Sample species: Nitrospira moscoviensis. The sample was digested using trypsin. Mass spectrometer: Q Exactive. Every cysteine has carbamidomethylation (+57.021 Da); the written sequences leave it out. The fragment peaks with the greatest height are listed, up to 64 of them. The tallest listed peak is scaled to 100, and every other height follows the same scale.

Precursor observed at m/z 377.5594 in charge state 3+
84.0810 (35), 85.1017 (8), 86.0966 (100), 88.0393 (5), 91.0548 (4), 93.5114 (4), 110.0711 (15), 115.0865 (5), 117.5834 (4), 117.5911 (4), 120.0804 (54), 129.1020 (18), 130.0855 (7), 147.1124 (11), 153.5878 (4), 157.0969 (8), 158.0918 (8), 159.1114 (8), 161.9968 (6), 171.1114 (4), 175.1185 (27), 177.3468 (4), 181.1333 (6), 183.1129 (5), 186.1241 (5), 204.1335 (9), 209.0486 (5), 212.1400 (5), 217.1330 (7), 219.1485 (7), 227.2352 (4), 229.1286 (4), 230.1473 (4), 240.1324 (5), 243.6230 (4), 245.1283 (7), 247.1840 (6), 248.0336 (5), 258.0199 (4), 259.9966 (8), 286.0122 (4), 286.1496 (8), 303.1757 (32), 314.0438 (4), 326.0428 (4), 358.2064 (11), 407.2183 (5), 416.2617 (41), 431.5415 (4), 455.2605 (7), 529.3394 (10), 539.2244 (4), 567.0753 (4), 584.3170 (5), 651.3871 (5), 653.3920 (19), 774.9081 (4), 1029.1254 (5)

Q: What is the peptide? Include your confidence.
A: {"KTQPFILGAR": "high, 99%"}

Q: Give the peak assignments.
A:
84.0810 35 immonium K-NH3
85.1017 8 ?
86.0966 100 immonium L/I
88.0393 5 ?
91.0548 4 ?
93.5114 4 ?
110.0711 15 ?
115.0865 5 ?
117.5834 4 ?
117.5911 4 ?
120.0804 54 immonium F
129.1020 18 ?
130.0855 7 ?
147.1124 11 ?
153.5878 4 ?
157.0969 8 ?
158.0918 8 y(1)-NH3+
159.1114 8 ?
161.9968 6 ?
171.1114 4 int(LG)
175.1185 27 y(1)+
177.3468 4 ?
181.1333 6 ?
183.1129 5 ?
186.1241 5 ?
204.1335 9 ?
209.0486 5 ?
212.1400 5 b(2)-H2O+
217.1330 7 int(PF-CO)
219.1485 7 ?
227.2352 4 ?
229.1286 4 y(2)-NH3+
230.1473 4 b(2)+
240.1324 5 ?
243.6230 4 ?
245.1283 7 int(PF)
247.1840 6 ?
248.0336 5 ?
258.0199 4 ?
259.9966 8 ?
286.0122 4 ?
286.1496 8 y(3)-NH3+
303.1757 32 y(3)+
314.0438 4 ?
326.0428 4 ?
358.2064 11 b(3)+
407.2183 5 ?
416.2617 41 y(4)+
431.5415 4 ?
455.2605 7 b(4)+
529.3394 10 y(5)+
539.2244 4 ?
567.0753 4 ?
584.3170 5 b(5)-H2O+
651.3871 5 ?
653.3920 19 ?
774.9081 4 ?
1029.1254 5 ?

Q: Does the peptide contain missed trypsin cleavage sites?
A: Count: 1. Location: after K1.

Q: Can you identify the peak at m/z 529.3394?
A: The identity of the m/z 529.3394 peak is y(5)+: the last 5 residues (ILGAR), charge 1+.

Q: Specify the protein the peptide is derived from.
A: UDP-N-acetylmuramoyl-tripeptide--D-alanyl-D-alanine ligase (murF, A0A0K2G873), residues 90 to 99.

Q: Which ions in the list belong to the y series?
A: y1, y3, y4 and y5.